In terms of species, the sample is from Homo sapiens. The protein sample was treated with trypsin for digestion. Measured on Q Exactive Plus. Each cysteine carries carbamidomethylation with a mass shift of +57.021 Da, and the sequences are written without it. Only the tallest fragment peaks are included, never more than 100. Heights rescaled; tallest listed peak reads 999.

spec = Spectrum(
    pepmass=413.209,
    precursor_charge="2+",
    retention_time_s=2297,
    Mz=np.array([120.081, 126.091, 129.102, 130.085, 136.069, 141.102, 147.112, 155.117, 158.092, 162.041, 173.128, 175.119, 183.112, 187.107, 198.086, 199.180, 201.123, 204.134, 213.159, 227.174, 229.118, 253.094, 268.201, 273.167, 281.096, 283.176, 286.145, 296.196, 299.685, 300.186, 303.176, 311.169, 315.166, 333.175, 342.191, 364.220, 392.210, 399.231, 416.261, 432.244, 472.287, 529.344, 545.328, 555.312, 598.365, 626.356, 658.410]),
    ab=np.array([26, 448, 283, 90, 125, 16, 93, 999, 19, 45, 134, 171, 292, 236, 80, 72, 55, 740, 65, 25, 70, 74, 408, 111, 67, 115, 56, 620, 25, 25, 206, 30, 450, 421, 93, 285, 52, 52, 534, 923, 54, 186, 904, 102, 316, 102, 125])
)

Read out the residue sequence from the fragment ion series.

The precursor ion (m/z 413.209, charge 2+) has a neutral mass of 824.403 Da.

y series, read from the C-terminus, starting from water plus a proton (19.018):
y1 147.112: +128.094 = K
y2 204.134: +57.022 = G
y3 333.175: +129.041 = E
y4 432.244: +99.069 = V
y5 545.328: +113.084 = L/I
y6 658.410: +113.082 = L/I
Interval from the last y ion to the full peptide (MH+): 167.00 = S(+79.97)

The matching sequence is S[Phospho]LIVEGK, which has a calculated mass of 824.404 Da. The steps do not tell L from I, so the letters chosen there are not shown by the ladders.

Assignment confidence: 0.90
Other possibilities: S[Phospho]ILVEGK: 0.10
Peaks accounted for, assuming the first:
mz,ion
432.244,y4
545.328,y5
204.134,y2
296.196,b3-H3PO4
315.166,y3-H2O
333.175,y3
183.112,b2-H3PO4
364.220,precursor-H3PO4^2+
129.102,y1-H2O
187.107,y2-NH3
658.410,y6
273.167,y5^2+
147.112,y1
130.085,y1-NH3
253.094,a2
199.180,int. LI-CO
229.118,int. VE
213.159,int. IV
201.123,int. VE-CO
227.174,int. LI